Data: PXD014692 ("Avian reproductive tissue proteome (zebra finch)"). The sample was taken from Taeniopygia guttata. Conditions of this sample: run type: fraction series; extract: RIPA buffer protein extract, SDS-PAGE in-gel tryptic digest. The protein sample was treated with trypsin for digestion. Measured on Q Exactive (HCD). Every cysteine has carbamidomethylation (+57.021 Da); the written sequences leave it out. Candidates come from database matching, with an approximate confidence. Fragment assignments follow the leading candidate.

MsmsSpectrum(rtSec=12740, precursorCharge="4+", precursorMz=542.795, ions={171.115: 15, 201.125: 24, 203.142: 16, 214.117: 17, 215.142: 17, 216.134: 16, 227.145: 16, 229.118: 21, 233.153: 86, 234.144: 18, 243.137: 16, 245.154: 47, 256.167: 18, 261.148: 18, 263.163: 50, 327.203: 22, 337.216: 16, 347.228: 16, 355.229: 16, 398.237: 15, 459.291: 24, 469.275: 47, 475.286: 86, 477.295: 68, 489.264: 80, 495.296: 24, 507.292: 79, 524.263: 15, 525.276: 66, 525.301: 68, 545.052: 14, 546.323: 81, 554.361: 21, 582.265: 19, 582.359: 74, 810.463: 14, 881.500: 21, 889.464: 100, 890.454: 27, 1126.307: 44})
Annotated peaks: y(4)-NH3^2 = 201.125; NV internal = 214.117; y(2)-H2O = 216.134; VE internal = 229.118; y(2) = 234.144; b(2) = 256.167; b(3) = 327.203; y(3) = 347.228; b(4) = 398.237; b(5) = 469.275; y(5) = 475.286; b(11)-NH3^2 = 525.276; y(6) = 546.323; a(6) = 554.361; b(6) = 582.359; b(8) = 810.463; b(9) = 881.500; y(9) = 889.464
Best hit: K(fo)VAAALVEAANNVDDLAGALSK
Match probability: 75%
Other possibilities: (fo)-KVAAALVEAANNVDDLAGALSK (15%)